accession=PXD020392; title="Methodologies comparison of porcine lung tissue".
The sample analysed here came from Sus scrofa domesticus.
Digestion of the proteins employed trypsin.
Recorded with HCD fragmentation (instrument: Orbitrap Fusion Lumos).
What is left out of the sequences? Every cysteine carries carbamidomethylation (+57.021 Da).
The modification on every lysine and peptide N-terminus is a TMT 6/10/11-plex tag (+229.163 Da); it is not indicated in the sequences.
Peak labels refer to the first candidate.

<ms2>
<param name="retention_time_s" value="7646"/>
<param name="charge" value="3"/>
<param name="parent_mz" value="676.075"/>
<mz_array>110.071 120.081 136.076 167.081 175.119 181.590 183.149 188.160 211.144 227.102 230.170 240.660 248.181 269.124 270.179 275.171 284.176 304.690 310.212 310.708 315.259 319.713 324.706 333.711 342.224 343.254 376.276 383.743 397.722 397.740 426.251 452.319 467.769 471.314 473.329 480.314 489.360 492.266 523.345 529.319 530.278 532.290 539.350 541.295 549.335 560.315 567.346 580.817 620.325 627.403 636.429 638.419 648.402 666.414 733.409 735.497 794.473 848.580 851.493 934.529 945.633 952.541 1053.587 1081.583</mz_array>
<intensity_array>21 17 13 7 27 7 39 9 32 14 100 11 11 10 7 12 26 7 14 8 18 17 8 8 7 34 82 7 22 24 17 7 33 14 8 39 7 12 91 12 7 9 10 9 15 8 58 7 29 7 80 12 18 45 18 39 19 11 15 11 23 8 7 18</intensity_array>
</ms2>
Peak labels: {"376.28": "y1", "523.35": "y2", "636.43": "y3", "735.50": "y4", "848.58": "y5", "945.63": "y6", "343.25": "b1", "480.31": "b2", "240.66": "b2 2+", "567.35": "b3", "284.18": "b3 2+", "666.41": "b4", "333.71": "b4 2+", "794.47": "b5", "397.74": "b5 2+", "851.49": "b6", "426.25": "b6 2+", "952.54": "b7", "1081.58": "b8", "541.30": "b8 2+", "549.34": "b3-H2O", "275.17": "b3-H2O 2+", "648.40": "b4-H2O", "324.71": "b4-H2O 2+", "934.53": "b7-H2O", "467.77": "b7-H2O 2+", "532.29": "b8-H2O 2+", "580.82": "b9-H2O 2+", "315.26": "a1", "452.32": "a2", "539.35": "a3", "638.42": "a4", "1053.59": "a8", "183.15": "internal PL-CO", "211.14": "internal PL", "227.10": "internal EP", "310.21": "internal PLV", "110.07": "imm. H", "120.08": "imm. F", "230.17": "whole tag"}
Peptide: IHSVQGTEPLVLFK (prob. 99%)
Calculated monoisotopic mass: 2025.2028 Da
Neutral mass: 2025.203 Da
Stretches of unproven order: none